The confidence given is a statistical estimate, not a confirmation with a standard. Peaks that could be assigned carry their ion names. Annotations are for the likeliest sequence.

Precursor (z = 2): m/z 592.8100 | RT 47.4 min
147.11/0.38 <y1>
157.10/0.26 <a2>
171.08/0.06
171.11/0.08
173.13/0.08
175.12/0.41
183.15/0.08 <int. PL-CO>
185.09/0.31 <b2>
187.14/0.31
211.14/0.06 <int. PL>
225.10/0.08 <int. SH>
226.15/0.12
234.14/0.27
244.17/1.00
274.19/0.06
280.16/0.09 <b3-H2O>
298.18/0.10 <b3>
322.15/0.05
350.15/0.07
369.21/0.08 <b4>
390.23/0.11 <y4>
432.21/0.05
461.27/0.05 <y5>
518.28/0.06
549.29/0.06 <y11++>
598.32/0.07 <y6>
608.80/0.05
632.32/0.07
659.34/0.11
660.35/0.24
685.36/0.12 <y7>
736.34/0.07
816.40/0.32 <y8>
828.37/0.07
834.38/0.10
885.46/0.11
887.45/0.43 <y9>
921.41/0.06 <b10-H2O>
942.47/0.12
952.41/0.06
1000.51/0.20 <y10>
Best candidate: SPLAMSHASGVK - confident, 99%
Molecular formula: C50H85N15O16S
Explained intensity: 44%
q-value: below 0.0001
From protein: Lysine-rich nucleolar protein 1 (KNOP1, Q1ED39)
Residues: 119-130
Protein's organism: Homo sapiens
Order not fixed by the main ion series: S9-V11

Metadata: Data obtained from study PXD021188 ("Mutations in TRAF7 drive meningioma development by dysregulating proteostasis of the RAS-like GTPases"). The sample was taken from Homo sapiens. Sample details: material: primary meningeal cells; extract: tryptic digest, total proteome. The proteins were cleaved with trypsin. Spectra were acquired on Q Exactive HF.